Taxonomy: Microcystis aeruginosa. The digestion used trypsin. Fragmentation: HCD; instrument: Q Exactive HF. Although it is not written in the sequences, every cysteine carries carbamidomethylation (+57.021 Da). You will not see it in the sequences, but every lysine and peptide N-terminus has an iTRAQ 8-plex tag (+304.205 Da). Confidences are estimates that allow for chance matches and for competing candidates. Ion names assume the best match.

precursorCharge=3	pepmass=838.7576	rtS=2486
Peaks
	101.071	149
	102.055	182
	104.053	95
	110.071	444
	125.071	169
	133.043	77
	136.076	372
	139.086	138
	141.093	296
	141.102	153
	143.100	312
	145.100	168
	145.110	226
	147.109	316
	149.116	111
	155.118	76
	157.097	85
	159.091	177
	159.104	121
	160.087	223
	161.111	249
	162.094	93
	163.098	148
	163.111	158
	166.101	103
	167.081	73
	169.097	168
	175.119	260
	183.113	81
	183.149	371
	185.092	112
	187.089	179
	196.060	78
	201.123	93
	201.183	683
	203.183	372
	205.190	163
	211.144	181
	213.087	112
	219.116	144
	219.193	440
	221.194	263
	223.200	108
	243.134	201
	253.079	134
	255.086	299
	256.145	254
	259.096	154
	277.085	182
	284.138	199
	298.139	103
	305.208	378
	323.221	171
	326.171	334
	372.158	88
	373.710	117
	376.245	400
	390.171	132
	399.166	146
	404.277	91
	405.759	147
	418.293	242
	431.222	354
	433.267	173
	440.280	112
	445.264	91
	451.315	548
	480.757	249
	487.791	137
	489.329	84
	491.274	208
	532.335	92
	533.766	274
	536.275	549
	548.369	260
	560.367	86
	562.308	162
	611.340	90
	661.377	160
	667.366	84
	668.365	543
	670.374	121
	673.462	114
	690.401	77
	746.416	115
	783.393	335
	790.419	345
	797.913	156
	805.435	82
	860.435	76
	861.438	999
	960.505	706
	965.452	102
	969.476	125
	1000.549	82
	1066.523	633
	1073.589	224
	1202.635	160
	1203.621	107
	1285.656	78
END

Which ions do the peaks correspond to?
b5 at 861.438; b6 at 960.505; y6 at 1066.523; b2 at 536.275; y1 at 451.315; y3 at 668.365; b1 at 376.245; tag ion at 305.208; y4 at 783.393; y3-NH3++ at 326.171; y6++ at 533.766; b7 at 1073.589; imm E at 102.055; imm W at 159.091; b8 at 1202.635; int. PWD at 399.166; y5 at 969.476; b4 at 746.416; imm M at 104.053; y2 at 611.340; int. PLDVLE at 667.366; imm C(cam) at 133.043

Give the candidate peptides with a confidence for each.
1) ACPLDVLEM(ox)VPWDGCK (0.99)

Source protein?
Photosystem I iron-sulfur center (psaC, B0JJ37), residues 20 to 35.